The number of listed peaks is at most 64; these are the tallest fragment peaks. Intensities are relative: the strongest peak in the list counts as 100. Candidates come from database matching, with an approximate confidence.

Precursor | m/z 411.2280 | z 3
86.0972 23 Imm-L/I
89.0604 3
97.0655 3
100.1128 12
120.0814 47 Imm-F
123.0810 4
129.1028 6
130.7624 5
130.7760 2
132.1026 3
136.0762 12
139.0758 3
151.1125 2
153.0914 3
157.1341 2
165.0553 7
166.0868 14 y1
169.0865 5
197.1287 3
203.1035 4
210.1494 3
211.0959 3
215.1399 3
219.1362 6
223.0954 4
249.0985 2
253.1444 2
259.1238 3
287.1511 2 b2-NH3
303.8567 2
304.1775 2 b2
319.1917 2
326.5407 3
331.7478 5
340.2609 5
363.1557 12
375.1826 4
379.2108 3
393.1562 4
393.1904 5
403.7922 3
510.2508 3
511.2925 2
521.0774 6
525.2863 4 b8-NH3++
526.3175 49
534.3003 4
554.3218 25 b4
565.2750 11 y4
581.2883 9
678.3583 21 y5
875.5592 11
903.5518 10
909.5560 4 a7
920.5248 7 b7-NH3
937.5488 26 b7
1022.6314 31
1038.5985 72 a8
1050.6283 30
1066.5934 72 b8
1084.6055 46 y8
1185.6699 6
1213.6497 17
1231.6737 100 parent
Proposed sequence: FRIHLRNEF
Confidence: tentative
Competing matches: FRLHIRNEF, tentative
Observed mass: 1230.662 Da

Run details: Sample source (organism): Homo sapiens. Sample conditions: material: xenograft tumor from NSG mouse; clinical group: acute myeloid leukemia; extract: MHC class I peptides. No protease was used to prepare these peptides. MS used: Q Exactive HF.